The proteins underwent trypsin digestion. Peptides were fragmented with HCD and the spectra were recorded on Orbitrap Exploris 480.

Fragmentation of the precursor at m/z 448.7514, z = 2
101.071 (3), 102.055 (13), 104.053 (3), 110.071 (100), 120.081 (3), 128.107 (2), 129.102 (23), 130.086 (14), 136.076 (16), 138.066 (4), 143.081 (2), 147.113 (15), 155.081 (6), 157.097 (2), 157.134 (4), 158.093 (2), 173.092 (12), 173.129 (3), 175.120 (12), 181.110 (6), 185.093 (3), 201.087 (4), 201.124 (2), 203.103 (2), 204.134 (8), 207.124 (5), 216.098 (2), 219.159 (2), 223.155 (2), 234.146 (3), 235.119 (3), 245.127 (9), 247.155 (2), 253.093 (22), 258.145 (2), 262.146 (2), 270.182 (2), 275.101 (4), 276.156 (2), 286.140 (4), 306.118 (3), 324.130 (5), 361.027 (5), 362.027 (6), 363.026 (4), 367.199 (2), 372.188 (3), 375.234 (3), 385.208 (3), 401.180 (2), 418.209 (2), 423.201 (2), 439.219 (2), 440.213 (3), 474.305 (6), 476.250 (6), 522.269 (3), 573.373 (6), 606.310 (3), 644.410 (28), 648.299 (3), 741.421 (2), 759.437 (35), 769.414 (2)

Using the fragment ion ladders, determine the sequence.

A precursor at m/z 448.7514 with charge 2+ means a neutral mass of 895.488 Da.

Beginning at water plus a proton (19.018), read the y ions from the C-terminus:
y1 175.120: +156.102 = R
y3 375.234: +200.114 = a gap that could be L/I + S, or T + V
y4 474.305: +99.071 = V
y5 573.373: +99.068 = V
y6 644.410: +71.037 = A
y7 759.437: +115.027 = D
Subtracting the last y ion from MH+: 137.06 = H

b ladder as read from the N-terminus, with a proton (1.007) as the base:
b2 253.093: +252.086 = a gap that could be D + H
b3 324.130: +71.037 = A
b4 423.201: +99.071 = V
b5 522.269: +99.068 = V
From the last b ion to the whole peptide (MH+, less water): 356.22 = unidentified residues

What the steps support is HDAVV<200.114>R; they leave the rest open.

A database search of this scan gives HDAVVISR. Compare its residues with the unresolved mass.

Gap 200.114 -> IS (200.116)
Calculated mass 895.488 Da; observed 895.488 Da.

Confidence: very strong
Annotated peaks:
110.071 imm(H)
158.093 y1-NH3
173.129 internal IS-CO
175.120 y1
201.124 internal IS
245.127 y2-NH3
253.093 b2
270.182 internal AVV
286.140 internal DAV
306.118 b3-H2O
324.130 b3
375.234 y3
385.208 internal DAVV
423.201 b4
474.305 y4
522.269 b5
573.373 y5
644.410 y6
741.421 y7-H2O
759.437 y7